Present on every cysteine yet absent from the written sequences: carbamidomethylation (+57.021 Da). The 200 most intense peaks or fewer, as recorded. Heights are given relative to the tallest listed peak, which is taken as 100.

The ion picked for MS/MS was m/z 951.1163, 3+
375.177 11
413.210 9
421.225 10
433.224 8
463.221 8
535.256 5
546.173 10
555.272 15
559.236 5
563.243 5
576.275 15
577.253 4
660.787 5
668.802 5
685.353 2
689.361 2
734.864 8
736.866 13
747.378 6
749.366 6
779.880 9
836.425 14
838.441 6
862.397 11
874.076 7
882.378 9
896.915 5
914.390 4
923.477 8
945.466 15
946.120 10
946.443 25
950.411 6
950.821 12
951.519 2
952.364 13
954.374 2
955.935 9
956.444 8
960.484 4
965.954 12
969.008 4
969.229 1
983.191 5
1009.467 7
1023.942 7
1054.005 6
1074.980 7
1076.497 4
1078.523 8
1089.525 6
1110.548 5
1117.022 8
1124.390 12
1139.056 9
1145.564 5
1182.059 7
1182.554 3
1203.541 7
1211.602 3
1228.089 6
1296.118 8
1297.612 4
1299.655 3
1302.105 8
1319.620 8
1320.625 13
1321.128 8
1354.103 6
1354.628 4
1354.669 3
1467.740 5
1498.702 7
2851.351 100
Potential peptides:
1. VNSFDLADSKCFIGSTWSFISNNNK (firm, 99%)
Modifications: only the fixed ones
Chemical formula: C126H187N33O41S
Theoretical neutral mass: 2850.3283 Da
Error: -0.4 ppm
Share of listed intensity explained: 40%
Cleavages seen: 14 of 24
Observed mass: 2850.327 Da
Stretches of unproven order: V1-N2, S3-D5, L6-A7, S9-F12, S15-T16, N24-K25
Peak labels: 463.221 (int SFDL), 535.256 (a5), 555.272 (y9 2+), 559.236 (y5-NH3), 563.243 (b5), 576.275 (y5), 689.361 (y6), 747.378 (b7), 749.366 (b13 2+), 836.425 (y7), 862.397 (b8), 923.477 (y8), 955.935 (b17-H2O 2+), 956.444 (b17-H2O 2+ isotope), 1182.059 (b21 2+), 1182.554 (b21 2+ isotope), 1296.118 (b23 2+), 1297.612 (y11), 1319.620 (y23 2+), 1354.628 (y12), 1467.740 (y13), 2851.351 (precursor)

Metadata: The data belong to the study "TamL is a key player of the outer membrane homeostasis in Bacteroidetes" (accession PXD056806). Species: Flavobacterium johnsoniae. Sample conditions: medium: CYE medium. Enzymatic digestion was performed using trypsin. Acquired on timsTOF Pro.